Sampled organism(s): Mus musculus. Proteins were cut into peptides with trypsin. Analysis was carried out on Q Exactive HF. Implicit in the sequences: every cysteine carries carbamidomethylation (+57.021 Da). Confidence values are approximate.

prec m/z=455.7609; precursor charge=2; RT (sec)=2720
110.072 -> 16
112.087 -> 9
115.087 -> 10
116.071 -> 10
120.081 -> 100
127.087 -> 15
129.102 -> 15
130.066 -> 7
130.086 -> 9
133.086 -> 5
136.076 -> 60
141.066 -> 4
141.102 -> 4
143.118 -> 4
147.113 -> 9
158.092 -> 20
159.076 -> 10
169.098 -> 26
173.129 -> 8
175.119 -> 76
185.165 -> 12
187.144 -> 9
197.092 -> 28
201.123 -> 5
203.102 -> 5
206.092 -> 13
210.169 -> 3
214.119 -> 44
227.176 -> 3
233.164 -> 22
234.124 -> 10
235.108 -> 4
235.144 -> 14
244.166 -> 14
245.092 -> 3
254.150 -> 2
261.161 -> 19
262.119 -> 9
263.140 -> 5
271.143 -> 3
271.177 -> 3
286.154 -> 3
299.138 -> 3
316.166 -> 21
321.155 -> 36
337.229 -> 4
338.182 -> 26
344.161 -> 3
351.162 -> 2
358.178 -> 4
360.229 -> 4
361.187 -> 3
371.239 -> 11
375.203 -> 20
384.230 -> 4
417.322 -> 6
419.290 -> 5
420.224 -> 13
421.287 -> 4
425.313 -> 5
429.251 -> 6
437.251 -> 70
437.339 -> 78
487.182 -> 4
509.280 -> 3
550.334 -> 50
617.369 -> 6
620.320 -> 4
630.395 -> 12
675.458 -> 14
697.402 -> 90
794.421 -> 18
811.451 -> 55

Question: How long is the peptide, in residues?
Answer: The peptide has 7 residues.

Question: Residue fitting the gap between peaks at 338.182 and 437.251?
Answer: Gap 99.069: valine (V), residue mass 99.068.

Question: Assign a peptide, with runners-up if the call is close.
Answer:
1) VNFLVYR [0.99]

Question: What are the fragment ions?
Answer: 175.119: y1 +R, 338.182: y2 +Y, 437.251: y3 +V, 550.334: y4 +L, 697.402: y5 +F, 811.451: y6 +N, 214.119: b2 +VN, 361.187: b3 +F, 158.092: y1-NH3, 321.155: y2-NH3, 420.224: y3-NH3, 794.421: y6-NH3, 197.092: b2-NH3, 344.161: b3-NH3, 233.164: int(FL-CO), 234.124: int(NF-CO), 235.144: int(VY-CO), 261.161: int(FL), 262.119: int(NF), 263.140: int(VY), 360.229: int(FLV), 375.203: int(NFL), 112.087: R-NH3 immonium, 120.081: F immonium, 136.076: Y immonium